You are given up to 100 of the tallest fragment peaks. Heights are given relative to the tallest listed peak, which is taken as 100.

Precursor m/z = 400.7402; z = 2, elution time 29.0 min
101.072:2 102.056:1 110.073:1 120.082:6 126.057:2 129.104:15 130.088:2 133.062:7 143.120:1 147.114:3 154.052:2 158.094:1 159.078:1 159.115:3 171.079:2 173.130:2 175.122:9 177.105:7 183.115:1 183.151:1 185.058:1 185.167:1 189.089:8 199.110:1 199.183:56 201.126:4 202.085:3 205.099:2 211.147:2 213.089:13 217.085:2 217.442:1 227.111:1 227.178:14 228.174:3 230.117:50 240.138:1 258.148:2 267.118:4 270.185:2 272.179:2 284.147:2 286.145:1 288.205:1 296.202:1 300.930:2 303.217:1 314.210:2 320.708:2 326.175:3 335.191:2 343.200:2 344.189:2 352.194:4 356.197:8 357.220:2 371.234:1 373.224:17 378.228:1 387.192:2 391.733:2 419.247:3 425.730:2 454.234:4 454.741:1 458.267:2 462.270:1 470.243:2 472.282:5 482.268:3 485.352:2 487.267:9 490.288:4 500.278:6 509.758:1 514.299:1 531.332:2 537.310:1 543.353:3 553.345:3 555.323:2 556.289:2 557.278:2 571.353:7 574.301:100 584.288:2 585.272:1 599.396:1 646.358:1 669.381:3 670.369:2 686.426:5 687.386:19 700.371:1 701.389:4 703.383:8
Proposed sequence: LLSNPTR (0.98)
Monoisotopic mass: 799.4552 Da; Explained intensity: 50%; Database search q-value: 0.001; Observed mass: 799.466 Da
Annotated peaks: 158.094 = y1-17; 173.130 = internal LS-28; 175.122 = y1; 183.115 = internal LS-18; 199.110 = internal PT; 199.183 = a2; 201.126 = internal LS; 202.085 = internal SN; 227.178 = b2; 296.202 = b3-18; 314.210 = b3; 335.191 = y6-18^2+; 356.197 = y3-17; 373.224 = y3; 391.733 = parent-18^2+; 470.243 = y4-17; 487.267 = y4; 556.289 = y5-18; 557.278 = y5-17; 574.301 = y5; 669.381 = y6-18; 687.386 = y6

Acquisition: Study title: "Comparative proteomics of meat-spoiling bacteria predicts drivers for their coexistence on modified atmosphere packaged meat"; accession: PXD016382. Experimental condition: material: bacterial cells; medium: meat simulation medium; time: exponential growth phase. The sample was digested using trypsin. Precursors were fragmented using HCD; instrument: Q Exactive HF-X.